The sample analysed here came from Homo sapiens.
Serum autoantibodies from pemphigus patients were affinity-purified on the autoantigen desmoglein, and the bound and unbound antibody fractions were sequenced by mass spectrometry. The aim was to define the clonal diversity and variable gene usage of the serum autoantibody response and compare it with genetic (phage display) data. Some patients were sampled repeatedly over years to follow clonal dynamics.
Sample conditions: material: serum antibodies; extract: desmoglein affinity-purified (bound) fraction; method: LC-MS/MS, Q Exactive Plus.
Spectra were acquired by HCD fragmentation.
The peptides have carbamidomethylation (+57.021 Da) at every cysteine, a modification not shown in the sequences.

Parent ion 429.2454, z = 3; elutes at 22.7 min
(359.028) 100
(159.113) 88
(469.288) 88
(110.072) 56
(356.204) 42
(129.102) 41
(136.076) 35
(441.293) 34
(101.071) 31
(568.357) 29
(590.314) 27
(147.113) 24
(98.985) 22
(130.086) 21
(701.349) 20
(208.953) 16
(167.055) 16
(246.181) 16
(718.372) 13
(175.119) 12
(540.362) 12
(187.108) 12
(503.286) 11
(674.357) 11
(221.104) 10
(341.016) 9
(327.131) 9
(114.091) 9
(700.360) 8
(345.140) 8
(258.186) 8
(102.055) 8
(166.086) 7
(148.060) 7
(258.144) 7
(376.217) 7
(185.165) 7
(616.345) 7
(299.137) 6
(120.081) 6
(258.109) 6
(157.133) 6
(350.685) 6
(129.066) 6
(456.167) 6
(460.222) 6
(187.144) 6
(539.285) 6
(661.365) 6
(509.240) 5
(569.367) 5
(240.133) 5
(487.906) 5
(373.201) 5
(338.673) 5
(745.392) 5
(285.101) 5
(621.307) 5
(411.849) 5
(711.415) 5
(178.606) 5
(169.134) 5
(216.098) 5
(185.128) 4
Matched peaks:
y1+: 147.113
y2+: 246.181
y5+: 503.286
y6+: 590.314
y7+: 718.372
y1-H2O+: 129.102
y1-NH3+: 130.086
y7-H2O+: 700.360
y7-NH3+: 701.349
y7-H2O++: 350.685
a1+: 101.071
imm. E: 102.055
Possible identities:
#1 QVQLVQSGAEVK (fairly confident, 90%)
PTMs: none
Formula: C55H96N16O19
Calculated mass: 1284.7038 Da
Precursor error: +8.2 ppm
Order taken from the database: Q1-V5, G8-E10